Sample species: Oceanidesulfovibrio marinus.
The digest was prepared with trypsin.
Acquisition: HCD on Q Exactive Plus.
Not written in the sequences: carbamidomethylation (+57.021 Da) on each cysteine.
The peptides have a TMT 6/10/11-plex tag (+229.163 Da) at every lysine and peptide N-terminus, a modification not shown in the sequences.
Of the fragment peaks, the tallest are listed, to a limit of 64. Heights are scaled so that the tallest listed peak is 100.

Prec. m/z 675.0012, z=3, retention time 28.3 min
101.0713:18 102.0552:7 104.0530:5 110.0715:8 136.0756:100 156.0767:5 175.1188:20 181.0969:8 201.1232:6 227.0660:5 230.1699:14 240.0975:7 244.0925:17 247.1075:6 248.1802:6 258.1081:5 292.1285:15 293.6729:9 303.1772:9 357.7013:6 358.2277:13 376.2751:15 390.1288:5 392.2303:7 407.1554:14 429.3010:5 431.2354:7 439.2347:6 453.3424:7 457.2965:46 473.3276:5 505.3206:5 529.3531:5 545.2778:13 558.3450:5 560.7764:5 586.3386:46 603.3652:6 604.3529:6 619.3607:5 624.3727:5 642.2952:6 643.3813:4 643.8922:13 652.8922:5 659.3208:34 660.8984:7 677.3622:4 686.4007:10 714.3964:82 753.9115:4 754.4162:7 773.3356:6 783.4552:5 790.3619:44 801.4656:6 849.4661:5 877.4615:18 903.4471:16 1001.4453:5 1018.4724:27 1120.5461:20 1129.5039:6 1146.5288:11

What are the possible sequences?
GAVQ(deam)QYQDIMNNQQR
Posterior probability: 99%
Could also be: none in contention

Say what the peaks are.
136.0756  Imm-Y
714.3964  b5
457.2965  b3
586.3386  b4
790.3619  y6
659.3208  y5
1018.4724  y8
1120.5461  b8
175.1188  y1
877.4615  b6
101.0713  Imm-Q
244.0925  int QD
903.4471  y7
292.1285  int QY
407.1554  int YQD
230.1699  tag ion
358.2277  b2
545.2778  y4
1146.5288  y9
686.4007  a5
303.1772  y2
431.2354  y3
1129.5039  y9-NH3
773.3356  y6-NH3
642.2952  y5-NH3
558.3450  a4
1001.4453  y8-NH3
104.0530  Imm-M
849.4661  a6
429.3010  a3
258.1081  int Q(deam)Q

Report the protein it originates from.
OmpH family outer membrane protein (E8L03_09855, A0ABX6NF63), residues 148 to 162 (other genes whose proteins hold it: 1).

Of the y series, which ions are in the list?
y1, y2, y3, y4, y5, y6, y7, y8 and y9.

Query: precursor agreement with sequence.
The theoretical m/z is 675.0003, which gives an error of +1.3 ppm.

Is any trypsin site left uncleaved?
Missed cleavages: none.